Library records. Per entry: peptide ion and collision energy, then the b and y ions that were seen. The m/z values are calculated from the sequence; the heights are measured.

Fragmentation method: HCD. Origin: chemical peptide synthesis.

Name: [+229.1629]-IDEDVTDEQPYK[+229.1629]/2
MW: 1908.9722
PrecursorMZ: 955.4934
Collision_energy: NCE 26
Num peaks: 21
343.254 250 b1
376.276 340 y1
458.281 460 b2
587.324 160 b3
636.392 999 y3
702.351 639 b4
764.450 270 y4
801.419 260 b5
893.493 729 y5
902.467 120 b6
1008.520 130 y6
1017.494 819 b7
1109.568 230 y7
1146.536 300 b8
1208.636 370 y8
1274.595 569 b9
1323.663 140 y9
1371.648 20 b10
1452.706 250 y10
1534.711 120 b11
1567.733 170 y11

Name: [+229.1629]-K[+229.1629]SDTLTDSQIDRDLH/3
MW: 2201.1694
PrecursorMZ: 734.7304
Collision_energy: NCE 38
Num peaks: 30
156.077 569 y1
269.161 110 y2
294.218 50 b1(2+)
337.734 20 b2(2+)
384.188 40 y3
395.247 999 b3(2+)
445.771 240 b4(2+)
492.249 10 y8(2+)
502.313 180 b5(2+)
540.289 160 y4
552.837 70 b6(2+)
587.428 40 b1
610.350 450 b7(2+)
653.866 90 b8(2+)
655.316 50 y5
717.896 110 b9(2+)
768.400 60 y6
774.438 30 b10(2+)
789.487 80 b3
831.951 70 b11(2+)
896.458 30 y7
967.515 110 b13(2+)
983.490 210 y8
1003.619 20 b5
1024.057 80 b14(2+)
1098.517 70 y9
1199.565 70 y10
1219.693 40 b7
1312.649 20 y11
1413.697 40 y12

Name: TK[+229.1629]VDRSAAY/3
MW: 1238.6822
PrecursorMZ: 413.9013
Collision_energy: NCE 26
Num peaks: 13
182.081 330 y1
253.118 40 y2
415.258 30 b5(2+)
458.774 50 b6(2+)
459.313 230 b2
494.293 370 b7(2+)
529.811 999 b8(2+)
567.289 40 y5
569.825 80 y8(2+)
673.408 30 b4
682.315 190 y6
781.384 310 y7
987.578 10 b7

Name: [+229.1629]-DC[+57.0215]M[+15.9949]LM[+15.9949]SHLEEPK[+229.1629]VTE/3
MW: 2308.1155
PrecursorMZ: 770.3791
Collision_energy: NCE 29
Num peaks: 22
148.060 20 y1
249.108 40 y2
345.197 140 b1
401.747 50 y5(2+)
505.228 90 b2
568.740 330 b7(2+)
625.282 160 b8(2+)
652.263 90 b3
655.861 150 y9(2+)
689.804 190 b9(2+)
699.377 80 y10(2+)
705.434 50 y4
754.325 170 b10(2+)
765.347 200 b4
802.487 999 y5
912.383 70 b5
931.530 320 y6
999.415 80 b6
1060.572 509 y7
1173.656 290 y8
1310.715 30 y9
1397.747 40 y10

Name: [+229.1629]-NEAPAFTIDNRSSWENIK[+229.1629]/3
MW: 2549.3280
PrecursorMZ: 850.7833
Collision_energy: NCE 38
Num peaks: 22
344.213 300 b1
376.276 619 y1
473.256 699 b2
489.360 130 y2
544.293 629 b3
603.403 220 y3
641.346 60 b4
681.870 999 y9(2+)
712.383 200 b5
729.881 70 b11(2+)
732.445 140 y4
739.383 50 y10(2+)
859.451 190 b6
918.525 60 y5
960.499 120 b7
974.474 50 b15(2+)
1004.029 280 y15(2+)
1005.557 90 y6
1031.495 60 b16(2+)
1039.547 150 y16(2+)
1092.589 130 y7
1188.610 300 b9